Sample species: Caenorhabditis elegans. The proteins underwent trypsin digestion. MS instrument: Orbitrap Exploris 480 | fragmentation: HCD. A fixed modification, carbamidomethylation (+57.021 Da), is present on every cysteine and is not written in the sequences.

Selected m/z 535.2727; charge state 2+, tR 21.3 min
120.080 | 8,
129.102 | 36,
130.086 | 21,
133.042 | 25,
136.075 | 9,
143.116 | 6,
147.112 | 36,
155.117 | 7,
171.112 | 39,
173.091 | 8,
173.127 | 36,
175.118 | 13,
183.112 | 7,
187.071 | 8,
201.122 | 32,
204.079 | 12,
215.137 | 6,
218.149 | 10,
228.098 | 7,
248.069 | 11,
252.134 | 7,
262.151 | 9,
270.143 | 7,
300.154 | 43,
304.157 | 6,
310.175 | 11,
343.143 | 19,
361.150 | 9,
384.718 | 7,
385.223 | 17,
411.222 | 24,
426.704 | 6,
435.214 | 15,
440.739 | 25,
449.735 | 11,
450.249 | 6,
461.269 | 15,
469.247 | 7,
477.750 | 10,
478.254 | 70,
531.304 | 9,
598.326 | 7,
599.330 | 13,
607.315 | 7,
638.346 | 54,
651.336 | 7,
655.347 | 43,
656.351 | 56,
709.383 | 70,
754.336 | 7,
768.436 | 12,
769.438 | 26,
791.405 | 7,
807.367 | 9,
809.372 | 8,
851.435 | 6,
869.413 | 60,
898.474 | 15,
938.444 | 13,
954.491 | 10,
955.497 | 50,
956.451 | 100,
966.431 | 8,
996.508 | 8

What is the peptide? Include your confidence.
* ISCAGGITYK (confidence 0.99)

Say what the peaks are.
| m/z | ion |
|---|---|
| 956.451 | y9 |
| 709.383 | y7 |
| 869.413 | y8 |
| 638.346 | y6 |
| 171.112 | int(GI) |
| 129.102 | y1-H2O |
| 147.112 | y1 |
| 173.127 | a2 |
| 201.122 | b2 |
| 133.042 | C(cam) immonium |
| 411.222 | y3 |
| 130.086 | y1-NH3 |
| 343.143 | b3-H2O |
| 435.214 | y8++ |
| 938.444 | y9-H2O |
| 310.175 | y2 |
| 248.069 | int(SC) |
| 136.075 | Y immonium |
| 361.150 | b3 |
| 183.112 | b2-H2O |
| 143.116 | int(GI-CO) |
| 215.137 | int(IT) |

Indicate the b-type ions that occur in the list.
b2 and b3.